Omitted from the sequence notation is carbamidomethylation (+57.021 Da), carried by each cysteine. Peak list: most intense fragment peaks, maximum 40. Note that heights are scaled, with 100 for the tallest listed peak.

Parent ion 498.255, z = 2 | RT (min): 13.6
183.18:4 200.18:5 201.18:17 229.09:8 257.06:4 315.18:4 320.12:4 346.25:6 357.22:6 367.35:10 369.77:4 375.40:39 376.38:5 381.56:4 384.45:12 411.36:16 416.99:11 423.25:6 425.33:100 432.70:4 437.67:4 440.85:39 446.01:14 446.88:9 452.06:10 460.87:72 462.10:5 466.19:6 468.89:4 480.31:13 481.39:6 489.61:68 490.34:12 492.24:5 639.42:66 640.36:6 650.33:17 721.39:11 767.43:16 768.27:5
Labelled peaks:
b7 2+: 425.33
b8 2+: 460.87
p-H2O 2+: 489.61
y6: 639.42
y8 2+: 440.85
b5: 650.33
a2: 201.18
y7: 767.43
y7 2+: 384.45
b6: 721.39
b2: 229.09
y4: 346.25
y6 isotope: 640.36
b3: 357.22
y7 isotope: 768.27
y6 2+: 320.12
y3-H2O: 257.06
Possible peptides:
* DLQHRAQAG, probability 0.99
Modified residues: none; Formula: C40H66N16O14; Theoretical neutral mass: 994.4944 Da; Intensity explained: 70%; Protein: Basement membrane-specific heparan sulfate proteoglycan core protein (HSPG2, P98160); Location: 4375-4383; Protein's organism: Homo sapiens; Observed mass: 994.495 Da

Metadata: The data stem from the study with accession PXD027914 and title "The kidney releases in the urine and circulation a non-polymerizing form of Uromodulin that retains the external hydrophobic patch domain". Material from Homo sapiens was analysed. Recorded for this sample: method: Orbitrap Fusion Lumos, chymotrypsin digest, CID. The proteins had been digested by chymotrypsin. Fragmentation technique: CID. Low-resolution MS/MS; allow 0.5 m/z on fragment masses.